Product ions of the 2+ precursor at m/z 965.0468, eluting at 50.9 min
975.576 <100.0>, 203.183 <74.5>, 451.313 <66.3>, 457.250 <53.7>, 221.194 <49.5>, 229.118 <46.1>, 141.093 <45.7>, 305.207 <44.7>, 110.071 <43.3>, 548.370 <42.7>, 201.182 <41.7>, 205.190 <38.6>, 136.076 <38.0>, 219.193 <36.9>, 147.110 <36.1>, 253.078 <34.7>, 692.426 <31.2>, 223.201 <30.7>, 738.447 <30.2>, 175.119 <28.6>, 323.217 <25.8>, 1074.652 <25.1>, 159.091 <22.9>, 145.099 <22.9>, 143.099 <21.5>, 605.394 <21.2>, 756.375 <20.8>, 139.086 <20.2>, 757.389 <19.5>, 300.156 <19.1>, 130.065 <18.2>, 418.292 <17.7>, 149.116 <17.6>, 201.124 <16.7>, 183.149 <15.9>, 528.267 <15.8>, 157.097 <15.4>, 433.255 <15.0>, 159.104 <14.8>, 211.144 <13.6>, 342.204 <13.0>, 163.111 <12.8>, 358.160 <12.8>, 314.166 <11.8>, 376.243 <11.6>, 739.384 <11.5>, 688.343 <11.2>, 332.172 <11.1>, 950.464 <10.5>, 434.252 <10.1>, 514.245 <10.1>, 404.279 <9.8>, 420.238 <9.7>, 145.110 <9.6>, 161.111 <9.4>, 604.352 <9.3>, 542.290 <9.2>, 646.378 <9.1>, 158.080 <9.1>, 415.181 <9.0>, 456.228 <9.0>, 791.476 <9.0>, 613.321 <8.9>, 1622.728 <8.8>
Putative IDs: {"VELDLADVVPSVSGPK(+304.21)": "98%"}
Chemical formula: C79[13C]7H145N20[15N]O28
Intensity explained: 28%
Bond coverage: 9 of 15
Organism: Penaeus vannamei
Observed mass: 1928.079 Da
Order not fixed by the main ion series: V1-E2, D4-D7, P10-V12
Labelled peaks:
975.576,y7
451.313,y1
229.118,b2
548.370,y2
692.426,y4
1074.652,y8
605.394,y3
756.375,b7
300.156,internal DLA
201.124,a2
342.204,b3
358.160,internal ELD
415.181,internal DLAD

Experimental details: Sample source (organism): Penaeus vannamei. Digest: trypsin. Spectrometer: Q Exactive HF.